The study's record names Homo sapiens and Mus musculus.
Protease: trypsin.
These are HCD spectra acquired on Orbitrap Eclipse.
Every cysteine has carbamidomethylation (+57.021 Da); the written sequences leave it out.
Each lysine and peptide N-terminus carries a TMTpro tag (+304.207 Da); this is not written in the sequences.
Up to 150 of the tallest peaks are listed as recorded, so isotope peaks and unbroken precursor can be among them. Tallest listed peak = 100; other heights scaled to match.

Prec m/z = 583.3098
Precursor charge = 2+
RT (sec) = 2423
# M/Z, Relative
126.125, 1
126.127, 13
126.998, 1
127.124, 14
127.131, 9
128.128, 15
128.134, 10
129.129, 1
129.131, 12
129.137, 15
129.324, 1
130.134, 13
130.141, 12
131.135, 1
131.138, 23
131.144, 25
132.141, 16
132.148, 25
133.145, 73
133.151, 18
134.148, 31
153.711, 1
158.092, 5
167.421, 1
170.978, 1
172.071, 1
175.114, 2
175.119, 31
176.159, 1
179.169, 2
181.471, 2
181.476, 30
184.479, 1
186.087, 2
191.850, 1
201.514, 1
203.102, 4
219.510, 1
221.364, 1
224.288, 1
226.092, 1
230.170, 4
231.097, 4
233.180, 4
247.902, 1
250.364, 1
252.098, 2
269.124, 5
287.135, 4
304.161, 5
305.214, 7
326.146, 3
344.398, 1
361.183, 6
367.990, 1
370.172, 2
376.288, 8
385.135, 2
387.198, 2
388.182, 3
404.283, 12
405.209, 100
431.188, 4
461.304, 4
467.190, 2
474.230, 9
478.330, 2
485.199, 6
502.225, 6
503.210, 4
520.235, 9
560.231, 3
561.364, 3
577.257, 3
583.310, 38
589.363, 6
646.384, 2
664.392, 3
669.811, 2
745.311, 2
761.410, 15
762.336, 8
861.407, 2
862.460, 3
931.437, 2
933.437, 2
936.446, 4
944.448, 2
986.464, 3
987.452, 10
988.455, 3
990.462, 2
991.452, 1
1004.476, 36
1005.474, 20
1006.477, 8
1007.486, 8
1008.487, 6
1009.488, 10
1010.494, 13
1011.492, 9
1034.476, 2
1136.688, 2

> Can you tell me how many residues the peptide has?
The peptide has 8 residues.

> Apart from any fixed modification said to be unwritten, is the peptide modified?
Yes, list deamidation on N5.

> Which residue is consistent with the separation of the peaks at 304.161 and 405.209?
The spacing comes out at 101.048. That corresponds to threonine (T), residue mass 101.048.

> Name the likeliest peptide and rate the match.
VGQGN(+0.98)TER
Confidence: 99%

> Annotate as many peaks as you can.
175.119 is y1, 304.161 is y2, 405.209 is y3, 520.235 is y4, 577.257 is y5, 762.336 is y7, 404.283 is b1, 461.304 is b2, 589.363 is b3, 646.384 is b4, 761.410 is b5, 862.460 is b6, 158.092 is y1-NH3, 287.135 is y2-NH3, 387.198 is y3-H2O, 388.182 is y3-NH3, 502.225 is y4-H2O, 503.210 is y4-NH3, 560.231 is y5-NH3, 745.311 is y7-NH3, 376.288 is a1, 561.364 is a3, 583.310 is p(2+), 186.087 is int. GQ, 203.102 is int. TE-CO, 231.097 is int. TE, 305.214 is intact tag, 126.125 is reporter ion, 126.127 is reporter ion, 127.124 is reporter ion, 127.131 is reporter ion, 128.128 is reporter ion, 128.134 is reporter ion, 129.129 is reporter ion, 129.131 is reporter ion, 129.137 is reporter ion, 130.134 is reporter ion, 130.141 is reporter ion, 131.135 is reporter ion, 131.138 is reporter ion, 131.144 is reporter ion, 132.141 is reporter ion, 132.148 is reporter ion, 133.145 is reporter ion, 133.151 is reporter ion, 134.148 is reporter ion